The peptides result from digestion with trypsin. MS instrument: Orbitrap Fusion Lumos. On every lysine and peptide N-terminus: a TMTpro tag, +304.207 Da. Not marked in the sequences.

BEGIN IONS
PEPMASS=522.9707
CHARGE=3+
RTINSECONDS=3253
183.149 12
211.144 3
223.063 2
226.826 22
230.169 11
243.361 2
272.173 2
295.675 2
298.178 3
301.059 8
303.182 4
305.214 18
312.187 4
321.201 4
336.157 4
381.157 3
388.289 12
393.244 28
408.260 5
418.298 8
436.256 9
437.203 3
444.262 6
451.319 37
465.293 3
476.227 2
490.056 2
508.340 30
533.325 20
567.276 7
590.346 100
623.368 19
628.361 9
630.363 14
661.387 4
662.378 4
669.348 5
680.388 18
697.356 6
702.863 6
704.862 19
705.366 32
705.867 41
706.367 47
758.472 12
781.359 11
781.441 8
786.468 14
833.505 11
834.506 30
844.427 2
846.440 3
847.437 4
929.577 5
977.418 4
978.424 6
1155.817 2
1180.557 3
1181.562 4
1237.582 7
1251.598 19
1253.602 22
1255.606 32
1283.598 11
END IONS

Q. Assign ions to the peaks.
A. 451.319 [y1 +K], 508.340 [y2 +G], 623.368 [y3 +N[Deamidated]], 312.187 [y3^2], 680.388 [y4 +G], 781.441 [y5 +T], 418.298 [b1 +L], 533.325 [b2 +D], 590.346 [b3 +G], 786.468 [b5 +PV], 662.378 [y4-H2O], 758.472 [a5], 298.178 [PVT internal], 305.214 [intact tag]

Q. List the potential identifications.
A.
1) LDGPVTGN[Deamidated]GK (confidence 0.99)

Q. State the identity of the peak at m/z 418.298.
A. Ion b1 is the peak at m/z 418.298: the first residue (L), charge 1+.

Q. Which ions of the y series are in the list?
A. y1, y2, y3, y4 and y5.

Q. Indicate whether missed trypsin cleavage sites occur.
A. It has none.

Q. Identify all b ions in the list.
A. b1, b2, b3 and b5.